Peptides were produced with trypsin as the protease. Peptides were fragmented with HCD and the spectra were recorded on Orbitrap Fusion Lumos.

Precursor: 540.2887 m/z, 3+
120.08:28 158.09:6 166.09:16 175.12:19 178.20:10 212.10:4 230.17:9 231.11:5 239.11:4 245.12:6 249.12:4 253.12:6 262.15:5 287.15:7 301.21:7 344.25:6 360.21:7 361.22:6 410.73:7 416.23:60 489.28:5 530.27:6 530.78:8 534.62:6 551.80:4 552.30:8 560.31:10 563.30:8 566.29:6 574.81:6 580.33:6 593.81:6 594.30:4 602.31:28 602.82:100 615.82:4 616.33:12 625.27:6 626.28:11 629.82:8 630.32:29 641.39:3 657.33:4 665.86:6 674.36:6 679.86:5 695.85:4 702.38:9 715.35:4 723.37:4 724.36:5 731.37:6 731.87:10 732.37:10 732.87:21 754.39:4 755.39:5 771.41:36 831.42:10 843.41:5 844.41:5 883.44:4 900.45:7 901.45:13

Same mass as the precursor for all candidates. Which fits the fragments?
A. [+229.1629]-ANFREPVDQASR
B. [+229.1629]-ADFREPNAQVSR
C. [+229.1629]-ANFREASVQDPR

B, namely [+229.1629]-ADFREPNAQVSR.

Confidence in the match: almost certain, 99%
What each peak is: 175.12 [y1+], 262.15 [y2+], 361.22 [y3+], 489.28 [y4+], 560.31 [y5+], 674.36 [y6+], 771.41 [y7+], 900.45 [y8+], 602.31 [y10++], 301.21 [b1+], 416.23 [b2+], 563.30 [b3+], 360.21 [b4++], 530.27 [b7++], 629.82 [b9++], 158.09 [y1-NH3+], 245.12 [y2-NH3+], 657.33 [y6-NH3+], 754.39 [y7-NH3+], 702.38 [b4-NH3+], 831.42 [b5-NH3+], 212.10 [PN internal], 120.08 [F immonium], 230.17 [intact tag]